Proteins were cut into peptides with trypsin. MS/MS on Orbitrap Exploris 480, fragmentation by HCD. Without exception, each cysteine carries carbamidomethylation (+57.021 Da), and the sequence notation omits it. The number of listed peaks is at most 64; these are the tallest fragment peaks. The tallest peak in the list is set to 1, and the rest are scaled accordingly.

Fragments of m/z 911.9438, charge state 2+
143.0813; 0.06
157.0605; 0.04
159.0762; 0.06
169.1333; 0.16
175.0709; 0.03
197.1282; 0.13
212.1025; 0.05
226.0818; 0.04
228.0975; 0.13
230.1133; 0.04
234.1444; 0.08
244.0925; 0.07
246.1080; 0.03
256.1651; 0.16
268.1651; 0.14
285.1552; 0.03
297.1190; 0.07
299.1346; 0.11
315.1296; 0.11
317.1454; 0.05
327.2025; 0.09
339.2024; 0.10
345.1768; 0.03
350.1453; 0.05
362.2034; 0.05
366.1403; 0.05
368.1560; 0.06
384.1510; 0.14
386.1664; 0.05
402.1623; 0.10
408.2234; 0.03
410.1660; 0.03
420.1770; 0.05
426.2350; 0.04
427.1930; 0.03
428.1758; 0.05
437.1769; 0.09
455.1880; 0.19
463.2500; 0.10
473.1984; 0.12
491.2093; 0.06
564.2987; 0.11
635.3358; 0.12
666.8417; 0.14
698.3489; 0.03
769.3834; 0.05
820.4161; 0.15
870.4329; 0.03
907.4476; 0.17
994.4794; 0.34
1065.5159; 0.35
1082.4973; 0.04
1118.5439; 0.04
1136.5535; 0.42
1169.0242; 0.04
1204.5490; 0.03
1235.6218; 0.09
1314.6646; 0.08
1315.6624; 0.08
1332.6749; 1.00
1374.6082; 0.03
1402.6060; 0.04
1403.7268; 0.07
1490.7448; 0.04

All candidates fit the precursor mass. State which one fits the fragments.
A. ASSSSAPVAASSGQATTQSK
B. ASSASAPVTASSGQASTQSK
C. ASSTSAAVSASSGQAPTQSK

Answer: A (ASSSSAPVAASSGQATTQSK). b and y ions with a match: 18 for A, 6 for B and 5 for C.

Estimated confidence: 0.99
Assigned peaks: 143.0813: int. AA; 157.0605: int. SS-H2O; 159.0762: b2; 169.1333: int. PV-CO; 175.0709: int. SS; 197.1282: int. PV; 212.1025: int. TQ-H2O; 228.0975: b3-H2O; 230.1133: int. TQ; 234.1444: y2; 246.1080: b3; 268.1651: int. APV; 299.1346: int. TQS-H2O; 315.1296: b4-H2O; 317.1454: int. TQS; 339.2024: int. APVA; 345.1768: y3-NH3; 362.2034: y3; 402.1623: b5-H2O; 420.1770: b5; 426.2350: int. PVAAS; 463.2500: y4; 473.1984: b6-H2O; 491.2093: b6; 564.2987: y5; 635.3358: y6; 666.8417: y14++; 820.4161: y8; 907.4476: y9; 994.4794: y10; 1065.5159: y11; 1118.5439: y12-H2O; 1136.5535: y12; 1235.6218: y13; 1314.6646: y14-H2O; 1315.6624: y14-H2O 13C; 1332.6749: y14; 1490.7448: y16